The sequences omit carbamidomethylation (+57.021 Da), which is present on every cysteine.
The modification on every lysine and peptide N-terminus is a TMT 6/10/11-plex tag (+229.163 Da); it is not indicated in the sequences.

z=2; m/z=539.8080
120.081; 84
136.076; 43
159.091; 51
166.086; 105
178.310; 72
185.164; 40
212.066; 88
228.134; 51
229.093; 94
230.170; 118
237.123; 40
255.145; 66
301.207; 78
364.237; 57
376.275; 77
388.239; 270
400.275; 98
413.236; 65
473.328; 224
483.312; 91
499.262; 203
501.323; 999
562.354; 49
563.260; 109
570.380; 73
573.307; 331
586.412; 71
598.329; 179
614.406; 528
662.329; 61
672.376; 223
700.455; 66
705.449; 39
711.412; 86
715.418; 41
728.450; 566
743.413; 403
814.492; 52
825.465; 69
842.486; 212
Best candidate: ASLINNAF - confident
Modified residues: only the fixed ones
Calculated mass: 1077.6021 Da
Matched intensity: 60%
From protein: Endoplasmic reticulum aminopeptidase 1 (Erap1, Q9EQH2)
Protein's organism: Mus musculus
Neutral mass: 1077.601 Da
Order not fixed by the main ion series: none
Annotation:
y1 166.086
y2 237.123
b1 301.207
b2 388.239
b3 501.323
b4 614.406
b5 728.450
b6 842.486
b3-H2O 483.312
b6-NH3 825.465
a3 473.328
a4 586.412
a5 700.455
a6 814.492
int. IN 228.134
int. NN 229.093
imm. F 120.081
whole tag 230.170

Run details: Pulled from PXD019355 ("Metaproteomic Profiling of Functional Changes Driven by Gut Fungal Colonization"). In terms of species, the sample is from Mus musculus. The sample: material: jejunal tissue. The proteins were cleaved with trypsin. The mass spectrometer used was Orbitrap Fusion Lumos, with HCD as the fragmentation method.